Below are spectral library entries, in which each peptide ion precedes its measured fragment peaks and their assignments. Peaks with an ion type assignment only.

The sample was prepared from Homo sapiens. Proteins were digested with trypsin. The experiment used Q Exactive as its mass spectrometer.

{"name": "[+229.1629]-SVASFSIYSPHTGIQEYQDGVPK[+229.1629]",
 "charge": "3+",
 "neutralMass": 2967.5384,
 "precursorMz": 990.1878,
 "mzs": [110.071,136.076,207.113,207.124,230.170,235.106,235.119,239.113,258.109,289.208,317.202,376.276,388.275,393.188,398.259,416.270,473.329,487.308,556.329,574.340,629.419,693.413,703.396,721.410,780.444,790.430,808.441,893.531,903.512,921.524,1084.588,1143.622,1153.612,1171.624],
 "intensities": [3667,3577,399,1582,6572,418,4321,688,573,798,3296,2426,974,394,396,2155,10000,2966,794,3152,1333,881,801,2125,681,2046,5869,645,1133,1726,848,333,328,606],
 "label": ["imm. H","imm. Y","int. SF-CO","int. PH-CO","intact tag","int. SF","int. PH","int. HT","int. QE","a(1)","b(1)","y(1)","a(2)","int. PHTG","b(2)-H2O","b(2)","y(2)","b(3)","b(4)-H2O","b(4)","y(4)","a(5)","b(5)-H2O","b(5)","a(6)","b(6)-H2O","b(6)","a(7)","b(7)-H2O","b(7)","b(8)","a(9)","b(9)-H2O","b(9)"]}
Certainty: 0.99